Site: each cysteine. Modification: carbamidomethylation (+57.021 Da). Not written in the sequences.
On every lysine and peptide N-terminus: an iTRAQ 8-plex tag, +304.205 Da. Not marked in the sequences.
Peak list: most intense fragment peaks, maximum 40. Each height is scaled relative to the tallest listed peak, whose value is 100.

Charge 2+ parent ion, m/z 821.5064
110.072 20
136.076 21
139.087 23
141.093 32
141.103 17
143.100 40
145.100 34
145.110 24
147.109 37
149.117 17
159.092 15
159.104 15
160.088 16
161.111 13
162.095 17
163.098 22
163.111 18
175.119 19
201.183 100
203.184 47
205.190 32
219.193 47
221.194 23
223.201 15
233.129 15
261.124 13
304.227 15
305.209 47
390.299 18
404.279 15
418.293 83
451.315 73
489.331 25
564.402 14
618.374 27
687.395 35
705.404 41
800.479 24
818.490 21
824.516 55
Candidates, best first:
  IAESIPYLK, probability 99%
Mods: only the fixed ones; Theoretical neutral mass: 1640.9963 Da; Mass error: +1.2 ppm; Explained intensity: 41%; Bonds covered: 7 of 8; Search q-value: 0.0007; Protein's organism: Homo sapiens; Residues whose order the peaks leave open: P6-Y7
Interpreted peaks:
418.293 b1
451.315 y1
824.516 y4
305.209 intact tag
705.404 b4
687.395 b4-H2O
618.374 b3
489.331 b2
800.479 b5-H2O
136.076 imm(Y)
818.490 b5
390.299 a1
564.402 y2

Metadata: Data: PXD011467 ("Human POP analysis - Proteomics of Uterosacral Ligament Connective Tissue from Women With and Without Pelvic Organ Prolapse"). The sample under study is from Homo sapiens. Conditions of this sample: material: uterosacral ligament connective tissue. Proteins were proteolysed with trypsin. Mass spectrometer: Q Exactive.